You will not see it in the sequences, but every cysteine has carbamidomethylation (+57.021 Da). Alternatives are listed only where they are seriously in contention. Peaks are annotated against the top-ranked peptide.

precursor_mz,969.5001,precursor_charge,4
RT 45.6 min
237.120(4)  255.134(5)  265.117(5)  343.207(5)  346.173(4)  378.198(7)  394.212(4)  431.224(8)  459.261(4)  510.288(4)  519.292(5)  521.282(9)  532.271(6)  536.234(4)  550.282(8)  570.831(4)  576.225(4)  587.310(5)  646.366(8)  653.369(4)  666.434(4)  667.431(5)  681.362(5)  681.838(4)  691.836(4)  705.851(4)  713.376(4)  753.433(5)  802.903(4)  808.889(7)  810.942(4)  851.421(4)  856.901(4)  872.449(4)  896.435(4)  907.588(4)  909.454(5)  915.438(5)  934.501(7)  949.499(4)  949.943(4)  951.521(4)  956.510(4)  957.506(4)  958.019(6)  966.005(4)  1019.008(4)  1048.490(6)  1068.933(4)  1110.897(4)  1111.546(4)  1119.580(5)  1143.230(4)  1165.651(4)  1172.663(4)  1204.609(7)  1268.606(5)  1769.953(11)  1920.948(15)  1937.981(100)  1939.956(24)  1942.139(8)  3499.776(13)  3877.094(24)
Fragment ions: 1937.98: precursor²⁺; 1769.95: y16; 550.28: b5; 431.22: b4-H2O; 378.20: b3; 934.50: b8; 532.27: b5-H2O; 265.12: b2; 343.21: y3; 956.51: y18²⁺; 237.12: a2; 666.43: y6
Putative peptide: TYLATLDRPLNGSEGEVFAAGTLMLDSEEKPLLPAR (confidence 60%)

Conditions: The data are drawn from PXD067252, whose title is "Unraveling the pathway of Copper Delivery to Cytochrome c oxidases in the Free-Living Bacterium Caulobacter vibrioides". The origin of the sample is Caulobacter vibrioides NA1000. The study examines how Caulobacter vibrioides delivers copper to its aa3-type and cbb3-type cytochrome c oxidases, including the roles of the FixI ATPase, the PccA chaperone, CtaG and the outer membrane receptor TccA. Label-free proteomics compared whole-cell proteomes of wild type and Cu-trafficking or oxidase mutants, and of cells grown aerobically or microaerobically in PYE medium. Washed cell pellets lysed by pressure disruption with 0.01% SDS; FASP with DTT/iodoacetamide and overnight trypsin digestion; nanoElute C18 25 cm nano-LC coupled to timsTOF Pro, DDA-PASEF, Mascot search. Recorded for this sample: strain: NA1000; material: whole cells. Proteolytic enzyme: trypsin. Instrument of acquisition: timsTOF Pro.